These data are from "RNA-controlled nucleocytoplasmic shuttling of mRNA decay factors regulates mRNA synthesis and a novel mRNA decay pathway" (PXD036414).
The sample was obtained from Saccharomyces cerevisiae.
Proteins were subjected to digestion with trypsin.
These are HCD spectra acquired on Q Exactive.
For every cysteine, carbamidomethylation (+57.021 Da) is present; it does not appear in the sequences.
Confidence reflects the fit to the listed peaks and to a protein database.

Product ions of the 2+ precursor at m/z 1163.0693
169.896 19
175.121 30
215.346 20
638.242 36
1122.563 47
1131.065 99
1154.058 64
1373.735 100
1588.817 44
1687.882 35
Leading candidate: EVM[Oxidation]DFVNTPLTDKTTDEVVR (confidence 60%)
Assigned peaks:
169.896 19 unknown
175.121 30 y(1)
215.346 20 unknown
638.242 36 b(5)
1122.563 47 unknown
1131.065 99 precursor-CH4SO²⁺
1154.058 64 precursor-H2O²⁺
1373.735 100 y(12)
1588.817 44 y(14)
1687.882 35 y(15)